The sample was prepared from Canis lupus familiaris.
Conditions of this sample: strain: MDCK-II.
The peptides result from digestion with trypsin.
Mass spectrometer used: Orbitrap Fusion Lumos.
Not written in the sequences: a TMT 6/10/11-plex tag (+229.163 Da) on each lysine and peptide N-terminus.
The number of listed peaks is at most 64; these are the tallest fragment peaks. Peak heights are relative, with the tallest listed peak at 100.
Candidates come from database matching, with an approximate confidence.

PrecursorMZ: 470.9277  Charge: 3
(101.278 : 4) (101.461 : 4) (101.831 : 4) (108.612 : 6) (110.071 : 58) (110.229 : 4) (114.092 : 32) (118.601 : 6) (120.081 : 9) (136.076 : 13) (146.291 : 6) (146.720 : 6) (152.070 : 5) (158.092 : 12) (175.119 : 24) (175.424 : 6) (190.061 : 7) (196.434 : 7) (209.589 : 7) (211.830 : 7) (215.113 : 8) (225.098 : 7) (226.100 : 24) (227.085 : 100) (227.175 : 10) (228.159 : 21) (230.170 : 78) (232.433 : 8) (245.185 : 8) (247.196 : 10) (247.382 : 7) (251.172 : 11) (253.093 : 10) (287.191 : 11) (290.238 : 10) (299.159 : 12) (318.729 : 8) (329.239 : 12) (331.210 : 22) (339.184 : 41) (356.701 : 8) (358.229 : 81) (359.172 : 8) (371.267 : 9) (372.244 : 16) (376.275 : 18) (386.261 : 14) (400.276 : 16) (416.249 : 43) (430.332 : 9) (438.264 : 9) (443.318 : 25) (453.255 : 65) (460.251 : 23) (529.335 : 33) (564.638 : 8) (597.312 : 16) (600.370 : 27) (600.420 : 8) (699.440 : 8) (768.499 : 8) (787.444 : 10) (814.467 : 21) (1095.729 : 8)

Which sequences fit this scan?
WLAVDHEGVR - 99%

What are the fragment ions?
| m/z | ion |
|---|---|
| 110.07 | immonium H |
| 158.09 | y1-NH3 |
| 175.12 | y1 |
| 230.17 | tag ion |
| 299.16 | y5^2 |
| 331.21 | y3 |
| 416.25 | b1 |
| 460.25 | y4 |
| 529.34 | b2 |
| 597.31 | y5 |
| 600.37 | b3 |
| 699.44 | b4 |
| 814.47 | b5 |

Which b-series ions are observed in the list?
b1, b2, b3, b4 and b5.

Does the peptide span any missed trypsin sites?
It has none.

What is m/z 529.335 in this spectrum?
m/z 529.335 represents b2, namely the first 2 residues (WL), charge 1+.

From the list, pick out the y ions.
y1, y3, y4 and y5.